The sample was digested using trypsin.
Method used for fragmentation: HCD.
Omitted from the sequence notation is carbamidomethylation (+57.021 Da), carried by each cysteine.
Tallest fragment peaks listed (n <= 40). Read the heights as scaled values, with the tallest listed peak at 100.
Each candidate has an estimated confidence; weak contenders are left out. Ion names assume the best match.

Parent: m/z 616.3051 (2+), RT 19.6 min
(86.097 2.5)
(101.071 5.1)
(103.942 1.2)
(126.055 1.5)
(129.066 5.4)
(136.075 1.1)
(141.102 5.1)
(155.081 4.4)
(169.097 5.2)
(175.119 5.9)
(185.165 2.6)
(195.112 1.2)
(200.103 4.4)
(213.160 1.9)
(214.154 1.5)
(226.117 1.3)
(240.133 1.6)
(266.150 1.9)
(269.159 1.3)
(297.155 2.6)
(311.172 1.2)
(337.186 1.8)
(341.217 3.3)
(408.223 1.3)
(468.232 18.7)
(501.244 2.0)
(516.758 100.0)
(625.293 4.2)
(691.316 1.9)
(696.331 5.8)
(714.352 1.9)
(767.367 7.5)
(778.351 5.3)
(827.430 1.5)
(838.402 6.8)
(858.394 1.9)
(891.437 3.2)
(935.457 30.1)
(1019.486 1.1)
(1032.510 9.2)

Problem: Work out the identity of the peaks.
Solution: 175.119 (y1 +R), 625.293 (y5), 696.331 (y6 +A), 767.367 (y7 +A), 838.402 (y8 +A), 935.457 (y9 +P), 468.232 (y9++), 1032.510 (y10 +P), 516.758 (y10++), 129.066 (b2 +GA), 200.103 (b3 +A), 297.155 (b4 +P), 101.071 (a2), 269.159 (a4), 141.102 (int. AP-CO), 169.097 (int. AP), 195.112 (int. PP), 240.133 (int. AAP), 266.150 (int. APP), 311.172 (int. PAAA), 337.186 (int. AAPP), 408.223 (int. PPAAA), 136.075 (immonium Y)

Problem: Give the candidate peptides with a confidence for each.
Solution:
#1 GAAPPAAATAYDR (prob. 99%)